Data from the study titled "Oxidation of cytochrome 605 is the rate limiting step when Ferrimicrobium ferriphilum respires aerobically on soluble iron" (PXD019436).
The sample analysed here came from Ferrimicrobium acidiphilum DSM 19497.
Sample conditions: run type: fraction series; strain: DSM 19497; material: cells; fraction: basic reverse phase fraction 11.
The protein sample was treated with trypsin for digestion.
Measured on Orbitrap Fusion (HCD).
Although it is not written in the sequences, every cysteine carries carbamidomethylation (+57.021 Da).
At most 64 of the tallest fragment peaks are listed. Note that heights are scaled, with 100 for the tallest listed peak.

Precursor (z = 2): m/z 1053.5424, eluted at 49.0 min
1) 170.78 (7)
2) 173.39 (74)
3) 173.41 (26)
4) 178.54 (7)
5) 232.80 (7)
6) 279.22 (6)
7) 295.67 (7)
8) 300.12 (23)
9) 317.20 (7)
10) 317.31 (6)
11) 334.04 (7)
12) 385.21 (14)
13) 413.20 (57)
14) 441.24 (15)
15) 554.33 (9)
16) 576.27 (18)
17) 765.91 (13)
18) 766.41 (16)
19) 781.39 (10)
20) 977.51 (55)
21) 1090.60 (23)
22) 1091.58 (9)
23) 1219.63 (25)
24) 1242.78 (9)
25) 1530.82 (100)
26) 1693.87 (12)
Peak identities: 300.12 -> b(3), 385.21 -> a(4), 413.20 -> b(4), 441.24 -> internal-PTLE, 576.27 -> b(5), 765.91 -> y(14)++, 766.41 -> y(14)++ 13C, 781.39 -> y(7), 977.51 -> y(9), 1219.63 -> y(11), 1530.82 -> y(14), 1693.87 -> y(15)
Sequence: (fo)-GVDLYPTLELPVGETATFR
Probability correct: 40%
Not ruled out: -
Measured neutral mass: 2105.070 Da